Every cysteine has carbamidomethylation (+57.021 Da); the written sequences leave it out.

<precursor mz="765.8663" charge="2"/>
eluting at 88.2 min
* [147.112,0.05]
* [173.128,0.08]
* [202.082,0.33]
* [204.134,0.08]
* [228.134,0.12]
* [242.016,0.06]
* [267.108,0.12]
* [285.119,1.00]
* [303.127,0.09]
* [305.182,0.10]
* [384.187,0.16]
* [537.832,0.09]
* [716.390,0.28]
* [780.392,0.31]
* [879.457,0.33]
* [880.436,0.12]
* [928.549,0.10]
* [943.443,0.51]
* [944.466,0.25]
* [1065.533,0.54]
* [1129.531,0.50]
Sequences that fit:
1) NSTVWYSQM[Oxidation]LTGK: firm
Modified residues: oxidation on M9
Molecular formula: C67H103N17O22S
Precursor error: -0.2 ppm
Intensity explained: 82%
Cleavages seen: 8 of 12
Measured neutral mass: 1529.718 Da
Peak annotations:
147.112	y(1)+
202.082	b(2)+
204.134	y(2)+
285.119	b(3)-H2O+
303.127	b(3)+
305.182	y(3)+
384.187	b(4)-H2O+
716.390	y(7)-CH4SO+
780.392	y(7)+
879.457	y(8)-CH4SO+
943.443	y(8)+
1065.533	y(9)-CH4SO+
1129.531	y(9)+

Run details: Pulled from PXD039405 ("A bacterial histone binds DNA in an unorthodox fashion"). Sample details: organism: Bdellovibrio bacteriovorus; material: cells; extract: whole cell extract; method: Q Exactive, HCD, 120 min gradient. Enzyme: trypsin. The experiment used HCD for fragmentation.